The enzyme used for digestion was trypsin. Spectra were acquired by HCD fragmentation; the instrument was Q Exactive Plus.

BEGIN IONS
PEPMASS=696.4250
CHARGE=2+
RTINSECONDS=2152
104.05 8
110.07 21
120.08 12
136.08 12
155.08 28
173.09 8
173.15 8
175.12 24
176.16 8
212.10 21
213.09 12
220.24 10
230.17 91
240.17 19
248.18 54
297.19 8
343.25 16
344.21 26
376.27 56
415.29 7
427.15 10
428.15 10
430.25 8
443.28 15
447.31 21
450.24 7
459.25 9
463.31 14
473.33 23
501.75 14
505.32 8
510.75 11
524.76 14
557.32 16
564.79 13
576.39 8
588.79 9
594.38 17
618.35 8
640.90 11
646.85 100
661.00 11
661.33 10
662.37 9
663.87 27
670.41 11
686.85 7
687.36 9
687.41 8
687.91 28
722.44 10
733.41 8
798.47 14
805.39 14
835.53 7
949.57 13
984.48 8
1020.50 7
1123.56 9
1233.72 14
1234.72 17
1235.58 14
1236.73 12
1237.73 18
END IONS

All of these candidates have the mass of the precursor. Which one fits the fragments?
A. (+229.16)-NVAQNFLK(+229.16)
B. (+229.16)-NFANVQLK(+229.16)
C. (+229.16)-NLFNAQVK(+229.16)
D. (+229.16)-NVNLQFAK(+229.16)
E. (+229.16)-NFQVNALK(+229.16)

D
The matched b and y ions number 4 for A, 2 for B, 2 for C, 11 for D and 2 for E.

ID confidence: 99%
Fragment annotation: 376.27 y1 | 447.31 y2 | 594.38 y3 | 722.44 y4 | 835.53 y5 | 949.57 y6 | 344.21 b1 | 443.28 b2 | 557.32 b3 | 670.41 b4 | 798.47 b5 | 415.29 a2 | 687.41 precursor-H2O^2 | 687.91 precursor-NH3^2 | 120.08 imm F | 230.17 tag ion